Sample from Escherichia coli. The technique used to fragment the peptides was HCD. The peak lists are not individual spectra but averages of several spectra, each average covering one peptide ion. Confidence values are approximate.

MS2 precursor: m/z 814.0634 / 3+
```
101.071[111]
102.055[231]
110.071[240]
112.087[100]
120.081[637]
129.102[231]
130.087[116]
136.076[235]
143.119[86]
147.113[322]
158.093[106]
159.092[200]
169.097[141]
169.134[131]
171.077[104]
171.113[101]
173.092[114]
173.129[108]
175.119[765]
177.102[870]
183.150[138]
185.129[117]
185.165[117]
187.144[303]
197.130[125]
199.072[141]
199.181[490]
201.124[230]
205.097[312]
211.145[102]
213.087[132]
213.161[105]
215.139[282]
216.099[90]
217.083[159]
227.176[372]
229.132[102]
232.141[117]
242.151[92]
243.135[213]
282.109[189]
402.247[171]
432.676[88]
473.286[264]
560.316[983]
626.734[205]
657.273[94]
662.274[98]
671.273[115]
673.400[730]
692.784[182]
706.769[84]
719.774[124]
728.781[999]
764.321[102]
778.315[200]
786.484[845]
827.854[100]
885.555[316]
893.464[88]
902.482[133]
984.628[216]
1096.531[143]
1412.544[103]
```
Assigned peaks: y_1 +R 175.119 | y_4 +GVA 402.247 | y_5 +A 473.286 | y_6 +S 560.316 | y_7 +I 673.400 | y_8 +L 786.484 | y_9 +V 885.555 | y_10 +V 984.628 | b_2 +GF 205.097 | y_1-NH3 158.093 | y_2-NH3 229.132 | a_2 177.102 | internal-VA-CO 143.119 | internal-PA 169.097 | internal-VA 171.113 | internal-AT 173.092 | internal-IS-CO 173.129 | internal-AL 185.129 | internal-VL-CO 185.165 | internal-LI-CO 199.181 | internal-IS 201.124 | internal-VL 213.161 | internal-SAG 216.099 | internal-LI 227.176 | Imm-E 102.055 | Imm-R-NH3 112.087 | Imm-F 120.081
Leading candidate: GFSGEDATPALEGADVVLISAGVAR with a potassium ion in place of a proton (+37.956 Da) (unlocalised) (prob. 0.90)
Protein's organism: Escherichia coli